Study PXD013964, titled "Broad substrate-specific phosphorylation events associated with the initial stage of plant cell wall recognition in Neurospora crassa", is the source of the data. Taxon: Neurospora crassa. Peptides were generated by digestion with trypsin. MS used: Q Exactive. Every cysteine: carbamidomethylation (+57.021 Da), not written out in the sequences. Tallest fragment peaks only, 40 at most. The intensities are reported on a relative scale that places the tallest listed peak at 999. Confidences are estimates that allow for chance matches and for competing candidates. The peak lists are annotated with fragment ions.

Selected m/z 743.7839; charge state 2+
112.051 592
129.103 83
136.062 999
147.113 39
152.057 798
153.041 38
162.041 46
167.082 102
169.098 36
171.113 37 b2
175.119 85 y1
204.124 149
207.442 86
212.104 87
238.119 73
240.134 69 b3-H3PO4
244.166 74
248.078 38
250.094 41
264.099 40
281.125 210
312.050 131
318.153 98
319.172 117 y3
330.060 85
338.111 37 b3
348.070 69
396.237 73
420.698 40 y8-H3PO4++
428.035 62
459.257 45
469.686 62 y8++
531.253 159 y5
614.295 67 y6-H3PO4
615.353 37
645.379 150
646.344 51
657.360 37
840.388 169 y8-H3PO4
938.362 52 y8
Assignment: GLS(+79.97)PNPET(+79.97)PDGSR, 0.99
Mods: phosphorylation on S3 and phosphorylation on T8
Precursor mass error: -0.4 ppm
Bond coverage: 6 of 12
Species: Neurospora crassa
Measured neutral mass: 1485.553 Da
Residues the ladder does not order: G1-L2, P4-N5, P6-T8, P9-D10, G11-S12